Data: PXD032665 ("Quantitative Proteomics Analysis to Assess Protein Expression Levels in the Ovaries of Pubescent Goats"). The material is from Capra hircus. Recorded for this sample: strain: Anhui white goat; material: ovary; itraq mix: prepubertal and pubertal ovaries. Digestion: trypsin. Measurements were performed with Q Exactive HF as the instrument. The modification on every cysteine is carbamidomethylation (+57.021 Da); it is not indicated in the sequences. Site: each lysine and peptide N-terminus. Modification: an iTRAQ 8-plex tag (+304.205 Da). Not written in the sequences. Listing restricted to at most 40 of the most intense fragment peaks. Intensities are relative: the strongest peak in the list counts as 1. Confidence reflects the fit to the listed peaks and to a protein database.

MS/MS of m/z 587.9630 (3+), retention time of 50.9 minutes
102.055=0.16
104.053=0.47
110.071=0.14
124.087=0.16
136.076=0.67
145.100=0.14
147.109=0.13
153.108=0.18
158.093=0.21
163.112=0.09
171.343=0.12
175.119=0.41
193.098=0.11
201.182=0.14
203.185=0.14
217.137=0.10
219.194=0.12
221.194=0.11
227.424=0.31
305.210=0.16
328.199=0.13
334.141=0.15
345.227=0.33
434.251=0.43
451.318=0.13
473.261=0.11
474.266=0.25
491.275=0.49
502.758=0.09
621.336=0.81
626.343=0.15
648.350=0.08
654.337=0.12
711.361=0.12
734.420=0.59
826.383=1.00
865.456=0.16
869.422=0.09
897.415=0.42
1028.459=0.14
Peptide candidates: {"EGYGDAMLFEGLR": "confident, 99%"}
Modifications: only the fixed ones
Molecular formula: C71[13C]7H120N19[15N]O24S
Precursor error: -2.2 ppm
Share of listed intensity explained: 76%
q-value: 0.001
Neutral mass: 1760.867 Da
Assignments: 826.38: b5; 621.34: y5; 136.08: imm. Y; 734.42: y6; 491.28: b2; 104.05: imm. M; 434.25: b1; 897.42: b6; 175.12: y1; 345.23: y3; 474.27: y4; 158.09: y1-17; 305.21: whole tag; 865.46: y7; 102.06: imm. E; 626.34: a3; 334.14: internal FEG; 1028.46: b7; 328.20: y3-17; 654.34: b3; 711.36: b4; 473.26: b2-18